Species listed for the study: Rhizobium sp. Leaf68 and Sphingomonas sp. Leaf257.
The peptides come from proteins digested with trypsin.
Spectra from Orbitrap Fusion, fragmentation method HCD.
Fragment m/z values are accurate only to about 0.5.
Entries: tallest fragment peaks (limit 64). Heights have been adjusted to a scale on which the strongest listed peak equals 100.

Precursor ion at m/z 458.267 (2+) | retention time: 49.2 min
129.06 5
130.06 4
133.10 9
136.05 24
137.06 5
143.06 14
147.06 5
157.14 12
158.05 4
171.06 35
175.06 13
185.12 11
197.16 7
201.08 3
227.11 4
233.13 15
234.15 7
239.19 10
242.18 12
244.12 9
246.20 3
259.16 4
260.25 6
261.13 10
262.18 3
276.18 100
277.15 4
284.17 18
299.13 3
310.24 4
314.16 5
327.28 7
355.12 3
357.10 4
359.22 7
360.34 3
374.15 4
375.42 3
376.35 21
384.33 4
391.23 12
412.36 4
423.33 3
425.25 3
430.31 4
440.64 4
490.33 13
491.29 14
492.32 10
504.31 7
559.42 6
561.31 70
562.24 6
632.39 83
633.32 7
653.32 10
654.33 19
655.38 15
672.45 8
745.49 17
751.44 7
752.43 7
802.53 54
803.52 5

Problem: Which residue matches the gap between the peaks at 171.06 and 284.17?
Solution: The gap comes to 113.11. The residue that fits is leucine or isoleucine (L/I), residue mass 113.08.

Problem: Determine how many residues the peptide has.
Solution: Residues: 9.

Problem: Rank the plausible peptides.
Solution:
  IGLAGIDTR, 99%

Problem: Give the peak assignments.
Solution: 276.18 is y2; 632.39 is y6; 561.31 is y5; 802.53 is y8; 171.06 is b2; 284.17 is b3; 745.49 is y7; 143.06 is a2; 175.06 is y1; 157.14 is y1-18; 391.23 is y3; 633.32 is y6 13C; 327.28 is a4; 504.31 is y4; 562.24 is y5 13C; 803.52 is y8 13C; 259.16 is y2-17; 412.36 is b5; 374.15 is y3-17

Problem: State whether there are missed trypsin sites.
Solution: Missed cleavages: none.

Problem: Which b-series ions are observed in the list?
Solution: b2, b3 and b5.

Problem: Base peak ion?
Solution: At m/z 276.18: y2, corresponding to the last 2 residues (TR), charge 1+.